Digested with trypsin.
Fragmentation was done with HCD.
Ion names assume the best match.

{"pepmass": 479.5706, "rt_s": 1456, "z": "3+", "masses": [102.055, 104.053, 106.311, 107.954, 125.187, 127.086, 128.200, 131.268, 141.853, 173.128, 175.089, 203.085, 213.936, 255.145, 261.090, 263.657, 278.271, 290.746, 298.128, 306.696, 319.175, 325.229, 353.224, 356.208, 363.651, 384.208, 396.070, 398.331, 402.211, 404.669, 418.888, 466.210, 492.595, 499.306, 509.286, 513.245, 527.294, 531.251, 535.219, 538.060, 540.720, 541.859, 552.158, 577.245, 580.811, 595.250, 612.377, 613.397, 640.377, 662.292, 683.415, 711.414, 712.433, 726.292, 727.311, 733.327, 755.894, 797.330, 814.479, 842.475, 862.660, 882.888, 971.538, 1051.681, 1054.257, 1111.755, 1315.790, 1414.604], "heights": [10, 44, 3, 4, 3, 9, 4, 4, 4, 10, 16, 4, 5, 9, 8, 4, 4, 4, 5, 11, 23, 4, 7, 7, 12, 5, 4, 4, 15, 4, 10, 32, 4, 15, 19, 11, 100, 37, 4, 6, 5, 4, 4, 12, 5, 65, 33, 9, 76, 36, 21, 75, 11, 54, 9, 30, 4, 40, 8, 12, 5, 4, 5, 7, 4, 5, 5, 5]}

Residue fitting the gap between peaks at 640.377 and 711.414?
That is a gap of 71.037, so it matches alanine (A) (residue mass 71.037).

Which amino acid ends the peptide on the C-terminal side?
Arginine (R).

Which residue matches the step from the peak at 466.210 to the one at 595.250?
That is a gap of 129.040, so it matches glutamate (E) (residue mass 129.043).

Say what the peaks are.
527.294 -> b5, 640.377 -> b6, 711.414 -> b7, 595.250 -> y5, 726.292 -> y6, 104.053 -> imm M, 797.330 -> y7, 531.251 -> y5-CH4SO, 662.292 -> y6-CH4SO, 466.210 -> y4, 733.327 -> y7-CH4SO, 319.175 -> y3, 683.415 -> a7, 509.286 -> b5-H2O, 175.089 -> int. AM-CO, 402.211 -> y4-CH4SO, 363.651 -> y6^2+, 577.245 -> y5-H2O, 102.055 -> imm E, 255.145 -> b5-H2O^2+, 261.090 -> int. ME, 356.208 -> b7^2+, 353.224 -> b3, 298.128 -> y5^2+, 325.229 -> a3, 203.085 -> int. AM

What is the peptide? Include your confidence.
RPVSSIAMEM[+15.9949]SGR
ID confidence: confident